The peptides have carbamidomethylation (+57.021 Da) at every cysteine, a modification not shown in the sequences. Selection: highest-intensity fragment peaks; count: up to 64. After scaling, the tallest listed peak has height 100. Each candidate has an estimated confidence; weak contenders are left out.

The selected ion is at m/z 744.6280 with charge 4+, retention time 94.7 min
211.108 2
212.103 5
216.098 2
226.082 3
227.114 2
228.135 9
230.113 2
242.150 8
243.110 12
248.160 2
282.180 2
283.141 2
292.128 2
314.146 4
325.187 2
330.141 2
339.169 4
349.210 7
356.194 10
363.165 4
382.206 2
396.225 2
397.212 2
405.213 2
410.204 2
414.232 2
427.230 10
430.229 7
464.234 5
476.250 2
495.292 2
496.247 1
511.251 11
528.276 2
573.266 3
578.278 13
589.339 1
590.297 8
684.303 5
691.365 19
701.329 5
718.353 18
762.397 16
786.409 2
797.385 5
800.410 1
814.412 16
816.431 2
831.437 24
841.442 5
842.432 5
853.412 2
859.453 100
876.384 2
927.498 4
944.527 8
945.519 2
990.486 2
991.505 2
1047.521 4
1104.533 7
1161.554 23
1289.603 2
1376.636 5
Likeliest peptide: LNQAYQIIQTALNQSQGGGMPALNDTTK
Confidence in the match: 99%
Other candidates: none
Calculated mass: 2974.4818 Da
Share of listed intensity explained: 91%
Cleavages seen: 20 of 27
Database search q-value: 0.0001
Order not shown by the fragments: L1-N2, Q9-Q14, T27-K28
Peak assignments:
248.160,y2
349.210,y3
464.234,y4
578.278,y5
691.365,y6
762.397,y7
859.453,y8
430.229,y8^2
990.486,y9
1047.521,y10
1104.533,y11
1161.554,y12
1289.603,y13
1376.636,y14
228.135,b2
356.194,b3
427.230,b4
590.297,b5
718.353,b6
831.437,b7
944.527,b8
841.442,y8-H2O
842.432,y8-NH3
211.108,b2-NH3
339.169,b3-NH3
410.204,b4-NH3
573.266,b5-NH3
701.329,b6-NH3
814.412,b7-NH3
927.498,b8-NH3
212.103,internal-QT-H2O
216.098,internal-QS
230.113,internal-QT
242.150,internal-QI
243.110,internal-NQ
282.180,internal-PAL
292.128,internal-YQ
314.146,internal-NQA
330.141,internal-NQS
363.165,internal-QAY
396.225,internal-PALN
405.213,internal-YQI
414.232,internal-IQTA
476.250,internal-AYQI
511.251,internal-PALND

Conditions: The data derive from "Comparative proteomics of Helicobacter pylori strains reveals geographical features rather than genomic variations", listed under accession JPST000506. Sample conditions: organism: Helicobacter pylori. Peptides were produced with trypsin as the protease.